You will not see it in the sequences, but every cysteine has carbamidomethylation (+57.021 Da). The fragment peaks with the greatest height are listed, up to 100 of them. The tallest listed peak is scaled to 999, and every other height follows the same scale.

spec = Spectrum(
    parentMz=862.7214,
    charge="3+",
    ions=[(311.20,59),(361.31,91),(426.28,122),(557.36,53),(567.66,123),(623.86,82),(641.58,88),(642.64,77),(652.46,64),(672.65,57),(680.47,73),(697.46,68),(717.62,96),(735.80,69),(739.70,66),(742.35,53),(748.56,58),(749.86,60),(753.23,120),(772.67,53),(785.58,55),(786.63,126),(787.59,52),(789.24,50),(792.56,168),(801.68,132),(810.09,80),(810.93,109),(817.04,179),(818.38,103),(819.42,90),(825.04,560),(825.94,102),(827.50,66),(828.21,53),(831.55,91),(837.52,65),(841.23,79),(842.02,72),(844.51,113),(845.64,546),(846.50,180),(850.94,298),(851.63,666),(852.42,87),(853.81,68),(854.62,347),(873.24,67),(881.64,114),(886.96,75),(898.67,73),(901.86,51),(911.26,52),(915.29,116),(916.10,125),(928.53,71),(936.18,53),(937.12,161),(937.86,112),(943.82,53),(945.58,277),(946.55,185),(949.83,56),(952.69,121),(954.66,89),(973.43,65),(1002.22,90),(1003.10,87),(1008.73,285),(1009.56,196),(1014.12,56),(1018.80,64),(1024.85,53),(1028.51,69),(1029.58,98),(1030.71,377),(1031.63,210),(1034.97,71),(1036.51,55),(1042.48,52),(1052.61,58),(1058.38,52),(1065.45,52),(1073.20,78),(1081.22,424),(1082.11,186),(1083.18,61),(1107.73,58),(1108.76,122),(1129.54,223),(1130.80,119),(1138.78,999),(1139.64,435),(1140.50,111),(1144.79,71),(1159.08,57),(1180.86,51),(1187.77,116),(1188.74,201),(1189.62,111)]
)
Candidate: NPVDTGIQCVQEMSEHEINTER
Estimated confidence: 90%
Lower-ranked matches: -
Modifications: only the fixed ones; Mass error: -2.4 ppm; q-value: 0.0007; Measured neutral mass: 2585.142 Da; Order taken from the database: P2-V3, V10-R22
Peaks accounted for:
- 1138.78: y_19^2+
- 825.04: y_21^3+
- 1081.22: y_18^2+
- 1030.71: y_17^2+
- 945.58: y_15^2+
- 792.56: y_20^3+ or y_13-H2O^2+
- 801.68: y_13^2+
- 426.28: b_4
- 881.64: y_14^2+
- 1002.22: y_16^2+
- 697.46: b_7
- 311.20: b_3

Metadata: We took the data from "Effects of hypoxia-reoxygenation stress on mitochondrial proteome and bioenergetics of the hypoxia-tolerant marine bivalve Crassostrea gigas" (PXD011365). In terms of species, the sample is from Magallana gigas. Sample conditions: material: gill mitochondria; extract: phosphoprotein-enriched mitochondrial proteins. enzyme=trypsin. Low-resolution MS/MS; allow 0.5 m/z on fragment masses.